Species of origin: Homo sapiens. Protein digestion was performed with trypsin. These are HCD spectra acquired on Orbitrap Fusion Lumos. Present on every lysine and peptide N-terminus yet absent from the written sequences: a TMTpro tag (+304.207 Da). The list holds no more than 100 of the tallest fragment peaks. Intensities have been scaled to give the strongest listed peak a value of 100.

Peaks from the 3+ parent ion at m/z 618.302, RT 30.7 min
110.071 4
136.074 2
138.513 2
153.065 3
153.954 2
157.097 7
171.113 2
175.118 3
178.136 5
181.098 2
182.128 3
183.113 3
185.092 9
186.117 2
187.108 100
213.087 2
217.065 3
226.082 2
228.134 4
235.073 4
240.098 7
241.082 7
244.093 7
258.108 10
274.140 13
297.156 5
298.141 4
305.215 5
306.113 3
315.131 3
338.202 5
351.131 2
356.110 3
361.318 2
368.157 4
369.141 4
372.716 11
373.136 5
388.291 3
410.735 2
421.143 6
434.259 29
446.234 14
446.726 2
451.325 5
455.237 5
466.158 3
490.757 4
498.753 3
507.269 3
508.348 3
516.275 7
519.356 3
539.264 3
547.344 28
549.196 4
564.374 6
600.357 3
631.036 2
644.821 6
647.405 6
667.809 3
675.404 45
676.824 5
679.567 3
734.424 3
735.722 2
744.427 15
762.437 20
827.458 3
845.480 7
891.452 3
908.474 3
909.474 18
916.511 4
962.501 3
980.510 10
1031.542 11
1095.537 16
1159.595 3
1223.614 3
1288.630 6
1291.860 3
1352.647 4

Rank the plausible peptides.
ELQSM[Oxidation]ADQEQVSPA
P(correct): 99%

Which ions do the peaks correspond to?
| m/z | ion |
|---|---|
| 157.097 | SP-CO internal |
| 185.092 | SP internal |
| 187.108 | y_2 |
| 228.134 | QV internal |
| 240.098 | QE-H2O internal |
| 244.093 | DQ internal |
| 258.108 | QE internal |
| 274.140 | y_3 |
| 305.215 | intact tag |
| 306.113 | SM[Oxidation]A internal |
| 315.131 | ADQ internal |
| 373.136 | DQE internal |
| 421.143 | SM[Oxidation]AD internal |
| 434.259 | b_1 |
| 547.344 | b_2 |
| 647.405 | a_3 |
| 675.404 | b_3 |
| 744.427 | b_4-H2O |
| 762.437 | b_4 |
| 909.474 | b_5 |
| 916.511 | b_6-CH4SO |
| 962.501 | b_6-H2O |
| 980.510 | b_6 |
| 1031.542 | b_7-CH4SO |
| 1095.537 | b_7 |
| 1159.595 | b_8-CH4SO |
| 1352.647 | b_9 |